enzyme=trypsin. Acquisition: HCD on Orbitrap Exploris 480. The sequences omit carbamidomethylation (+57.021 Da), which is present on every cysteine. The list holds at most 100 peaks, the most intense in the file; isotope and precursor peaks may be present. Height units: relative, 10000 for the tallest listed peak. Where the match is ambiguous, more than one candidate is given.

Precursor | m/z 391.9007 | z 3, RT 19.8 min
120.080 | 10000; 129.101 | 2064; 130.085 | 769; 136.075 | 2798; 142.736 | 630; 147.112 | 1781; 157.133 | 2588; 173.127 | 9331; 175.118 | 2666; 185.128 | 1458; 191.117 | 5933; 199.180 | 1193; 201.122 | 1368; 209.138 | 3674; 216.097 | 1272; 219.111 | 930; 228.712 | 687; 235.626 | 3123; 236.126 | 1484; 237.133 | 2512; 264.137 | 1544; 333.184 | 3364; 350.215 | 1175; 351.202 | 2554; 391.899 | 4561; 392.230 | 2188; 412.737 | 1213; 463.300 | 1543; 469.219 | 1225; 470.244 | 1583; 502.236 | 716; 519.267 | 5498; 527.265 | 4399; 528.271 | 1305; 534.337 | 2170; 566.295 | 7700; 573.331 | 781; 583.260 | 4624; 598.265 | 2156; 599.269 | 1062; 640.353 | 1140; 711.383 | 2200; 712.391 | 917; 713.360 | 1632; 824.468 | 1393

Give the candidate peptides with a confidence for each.
HVILALGHSAR
Confidence in the match: almost certain

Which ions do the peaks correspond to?
175.118 y1
333.184 y3
470.244 y4
235.626 y4++
527.265 y5
264.137 y5++
640.353 y6
711.383 y7
824.468 y8
412.737 y8++
237.133 b2
350.215 b3
463.300 b4
534.337 b5
209.138 a2
391.899 p+++
236.126 y4++ iso1
392.230 p+++ iso1
528.271 y5 iso1
712.391 y7 iso1

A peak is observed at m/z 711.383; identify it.
Peak at m/z 711.383, assigned y7: the last 7 residues (ALGHSAR), charge 1+.